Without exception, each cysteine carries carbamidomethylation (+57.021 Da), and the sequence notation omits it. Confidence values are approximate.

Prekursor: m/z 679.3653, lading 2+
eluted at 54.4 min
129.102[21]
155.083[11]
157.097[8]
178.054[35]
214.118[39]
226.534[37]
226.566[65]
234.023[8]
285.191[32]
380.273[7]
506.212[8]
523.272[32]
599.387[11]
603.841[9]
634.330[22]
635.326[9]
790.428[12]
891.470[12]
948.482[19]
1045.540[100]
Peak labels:
- y5, 634.330
- y7, 790.428
- y8, 891.470
- y9, 948.482
- y10, 1045.540
- y10++, 523.272
- b2, 157.097
- b3, 214.118
- a2, 129.102
- int. PG, 155.083
Leading candidate: VGGVPGTGVFTNPR (99%)
Formula: C60H96N18O18; Theoretical neutral mass: 1356.7150 Da; Mass error: +0.8 ppm; Intensity explained: 56%; Cleavages seen: 7 of 13; From protein: Carboxypeptidase regulatory-like domain-containing protein (CBS1_04235, A0ABX5QRC4); Organism: Fervidobacterium changbaicum

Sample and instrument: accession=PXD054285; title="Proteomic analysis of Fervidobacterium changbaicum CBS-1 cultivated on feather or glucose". Sample origin: Fervidobacterium changbaicum. Recorded for this sample: strain: CBS-1; genome: CP026721. The peptides result from digestion with trypsin. Spectrometer: Orbitrap Exploris 480.